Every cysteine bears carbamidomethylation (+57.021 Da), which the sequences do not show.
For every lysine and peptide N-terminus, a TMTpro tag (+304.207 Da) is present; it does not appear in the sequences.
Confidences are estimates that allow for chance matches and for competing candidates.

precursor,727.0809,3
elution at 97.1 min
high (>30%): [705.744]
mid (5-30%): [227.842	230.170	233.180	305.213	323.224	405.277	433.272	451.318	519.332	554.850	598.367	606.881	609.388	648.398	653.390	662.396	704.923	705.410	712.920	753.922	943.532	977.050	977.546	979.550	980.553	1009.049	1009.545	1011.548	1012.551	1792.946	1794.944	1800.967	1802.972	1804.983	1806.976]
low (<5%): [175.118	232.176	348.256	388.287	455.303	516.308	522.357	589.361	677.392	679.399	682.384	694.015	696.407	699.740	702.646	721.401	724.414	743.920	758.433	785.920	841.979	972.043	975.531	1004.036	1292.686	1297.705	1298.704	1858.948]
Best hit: QM[Oxidation]LESNKDSAK - fairly confident, 90%
Elemental formula: C74[13C]21H162N18[15N]6O30S; Mass error: +3.3 ppm; Intensity explained: 32%; Bonds covered: 7 of 10; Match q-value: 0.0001; From protein: AP-3 complex subunit beta-1 (AP3B1, O00203); Organism: Homo sapiens; Precursor neutral mass: 2178.221 Da; Order not shown by the fragments: M2-L3, S5-K7
Annotation: cleaved tag = 305.21; a1 = 405.28; b1 = 433.27; y1 = 451.32; b2-CH4SO = 516.31; y2 = 522.36; y3 = 609.39; y7++ = 679.40; parent-CH4SO+++ = 705.74; parent-NH3+++ = 721.40; y4 = 724.41; y8++ = 743.92; b4-CH4SO = 758.43; b8++ = 785.92

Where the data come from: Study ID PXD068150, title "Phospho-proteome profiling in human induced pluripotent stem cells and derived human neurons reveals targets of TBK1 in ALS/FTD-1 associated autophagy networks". Sample origin: Homo sapiens. Cell pellets lysed in guanidine HCl, reduced, alkylated, LysC/trypsin digested, TMTpro 18-plex labelled and pooled; TiO2 phosphopeptide enrichment with flow-through kept; high-pH reversed-phase fractionation; Orbitrap LC-MS/MS with HCD MS2. The sample: method: TMTpro 18-plex, Orbitrap HCD MS2. enzyme=trypsin. Fragmentation was carried out by HCD.